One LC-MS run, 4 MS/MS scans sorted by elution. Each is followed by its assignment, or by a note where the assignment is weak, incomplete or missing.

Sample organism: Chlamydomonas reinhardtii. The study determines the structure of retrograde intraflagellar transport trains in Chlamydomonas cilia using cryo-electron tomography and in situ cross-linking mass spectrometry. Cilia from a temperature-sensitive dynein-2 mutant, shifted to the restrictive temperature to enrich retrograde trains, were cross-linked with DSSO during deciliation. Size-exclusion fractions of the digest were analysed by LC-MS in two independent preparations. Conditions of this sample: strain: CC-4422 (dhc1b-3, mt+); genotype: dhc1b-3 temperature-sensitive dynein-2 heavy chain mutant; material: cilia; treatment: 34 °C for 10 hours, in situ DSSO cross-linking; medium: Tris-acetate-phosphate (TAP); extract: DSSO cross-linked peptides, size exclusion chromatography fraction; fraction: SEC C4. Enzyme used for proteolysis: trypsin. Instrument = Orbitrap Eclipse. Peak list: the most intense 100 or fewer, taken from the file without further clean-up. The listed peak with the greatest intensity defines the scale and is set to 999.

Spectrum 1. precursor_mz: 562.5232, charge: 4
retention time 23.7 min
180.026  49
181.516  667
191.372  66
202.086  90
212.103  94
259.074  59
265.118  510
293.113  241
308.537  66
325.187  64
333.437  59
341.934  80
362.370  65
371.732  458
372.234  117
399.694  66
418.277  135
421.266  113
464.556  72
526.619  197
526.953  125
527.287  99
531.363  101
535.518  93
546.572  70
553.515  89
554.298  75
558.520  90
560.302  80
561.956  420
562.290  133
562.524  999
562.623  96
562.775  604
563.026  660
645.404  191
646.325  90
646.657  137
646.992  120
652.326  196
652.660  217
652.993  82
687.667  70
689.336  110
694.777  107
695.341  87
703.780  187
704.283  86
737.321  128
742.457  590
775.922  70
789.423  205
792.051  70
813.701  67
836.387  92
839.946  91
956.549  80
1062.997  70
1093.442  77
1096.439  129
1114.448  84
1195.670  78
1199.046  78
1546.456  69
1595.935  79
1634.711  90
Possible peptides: unassigned

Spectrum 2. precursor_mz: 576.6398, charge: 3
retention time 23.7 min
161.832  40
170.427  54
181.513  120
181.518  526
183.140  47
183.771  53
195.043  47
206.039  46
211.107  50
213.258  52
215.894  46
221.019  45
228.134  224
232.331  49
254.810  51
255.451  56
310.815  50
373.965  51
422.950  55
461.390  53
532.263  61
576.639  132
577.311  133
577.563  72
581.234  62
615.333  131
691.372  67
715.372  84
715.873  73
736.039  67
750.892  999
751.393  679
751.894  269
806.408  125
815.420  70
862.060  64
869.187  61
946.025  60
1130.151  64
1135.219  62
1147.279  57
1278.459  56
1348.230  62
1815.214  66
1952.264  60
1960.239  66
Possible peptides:
* VQAAEGRADTLELAQR, possible
Peak annotations: 750.892 [y14++], 751.393 [y14++ M+1], 751.894 [y14++ M+2], 228.134 [b2+], 576.639 [precursor+++], 615.333 [y11++], 806.408 [y15-NH3++], 715.372 [y13++], 715.873 [y13++ M+1], 211.107 [b2-NH3+]

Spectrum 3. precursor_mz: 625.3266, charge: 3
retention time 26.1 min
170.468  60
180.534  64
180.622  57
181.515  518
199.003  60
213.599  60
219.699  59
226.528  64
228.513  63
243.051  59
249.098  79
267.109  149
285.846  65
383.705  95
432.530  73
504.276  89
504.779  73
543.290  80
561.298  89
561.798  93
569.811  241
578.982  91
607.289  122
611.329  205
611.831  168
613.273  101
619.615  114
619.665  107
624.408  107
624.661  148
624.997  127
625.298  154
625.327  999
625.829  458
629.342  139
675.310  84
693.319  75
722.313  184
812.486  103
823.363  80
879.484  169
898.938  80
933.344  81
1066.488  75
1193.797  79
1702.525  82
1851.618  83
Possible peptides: unidentified

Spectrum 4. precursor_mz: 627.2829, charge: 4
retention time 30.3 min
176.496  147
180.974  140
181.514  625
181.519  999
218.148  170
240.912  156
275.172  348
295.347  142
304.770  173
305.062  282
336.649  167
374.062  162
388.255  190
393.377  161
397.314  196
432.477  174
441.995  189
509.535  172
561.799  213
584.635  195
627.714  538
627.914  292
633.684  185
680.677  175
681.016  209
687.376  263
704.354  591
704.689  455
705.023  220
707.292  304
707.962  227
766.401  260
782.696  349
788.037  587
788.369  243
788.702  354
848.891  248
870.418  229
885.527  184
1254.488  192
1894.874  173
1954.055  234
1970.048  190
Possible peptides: no confident match